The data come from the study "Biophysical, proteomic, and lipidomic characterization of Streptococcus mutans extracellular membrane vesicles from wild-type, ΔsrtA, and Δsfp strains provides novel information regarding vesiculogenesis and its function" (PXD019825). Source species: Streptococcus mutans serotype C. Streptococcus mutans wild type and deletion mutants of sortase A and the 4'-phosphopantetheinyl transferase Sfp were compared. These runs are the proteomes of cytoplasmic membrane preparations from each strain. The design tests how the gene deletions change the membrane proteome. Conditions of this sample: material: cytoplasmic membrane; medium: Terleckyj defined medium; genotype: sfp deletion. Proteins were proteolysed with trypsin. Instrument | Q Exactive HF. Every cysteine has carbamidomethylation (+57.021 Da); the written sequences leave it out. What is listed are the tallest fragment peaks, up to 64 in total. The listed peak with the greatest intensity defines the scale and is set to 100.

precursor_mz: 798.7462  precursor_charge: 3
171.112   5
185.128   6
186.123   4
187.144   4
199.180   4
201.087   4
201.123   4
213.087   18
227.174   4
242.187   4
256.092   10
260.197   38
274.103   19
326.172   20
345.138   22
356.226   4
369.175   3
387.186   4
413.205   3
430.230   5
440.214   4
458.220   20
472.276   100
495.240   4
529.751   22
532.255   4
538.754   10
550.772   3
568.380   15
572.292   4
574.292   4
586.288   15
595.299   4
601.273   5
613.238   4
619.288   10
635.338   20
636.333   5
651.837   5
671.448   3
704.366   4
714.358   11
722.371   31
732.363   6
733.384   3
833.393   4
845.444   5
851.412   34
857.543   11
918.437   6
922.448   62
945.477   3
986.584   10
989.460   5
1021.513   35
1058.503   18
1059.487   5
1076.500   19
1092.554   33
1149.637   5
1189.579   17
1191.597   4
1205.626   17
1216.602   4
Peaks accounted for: y4 (472.276) | y8 (922.448) | y2 (260.197) | y9 (1021.513) | y7 (851.412) | y10 (1092.554) | y6 (722.371) | b4 (345.138) | b11-H2O++ (529.751) | y5 (635.338) | b5 (458.220) | int PDL (326.172) | b11 (1076.500) | b3 (274.103) | b11-H2O (1058.503) | int PD (213.087) | y11 (1205.626) | b12 (1189.579) | b12-H2O++ (586.288) | b11++ (538.754) | b3-H2O (256.092) | int AL (185.128) | b9 (918.437) | b13++ (651.837) | b11-NH3 (1059.487) | a5 (430.230) | int LG (171.112) | b10 (989.460) | b10++ (495.240) | int IL-CO (199.180) | y2-H2O (242.187) | b5-H2O (440.214) | y7-H2O (833.393) | int GK (186.123) | y6-H2O (704.366) | int IL (227.174) | int SI (201.123) | int AE (201.087) | b12++ (595.299) | int SDAL (387.186)
Putative IDs:
1. ASDALGKQM(ox)ASILAVAESYPDLK (almost certain)
Formula: C104H172N26O36S | Theoretical neutral mass: 2393.2148 Da | Mass error: +0.8 ppm | Explained intensity: 83% | Bonds covered: 15 of 22 | Taxon: Streptococcus mutans | Neutral mass: 2393.217 Da | Residues the ladder does not order: A1-D3, G6-M9, P20-D21, L22-K23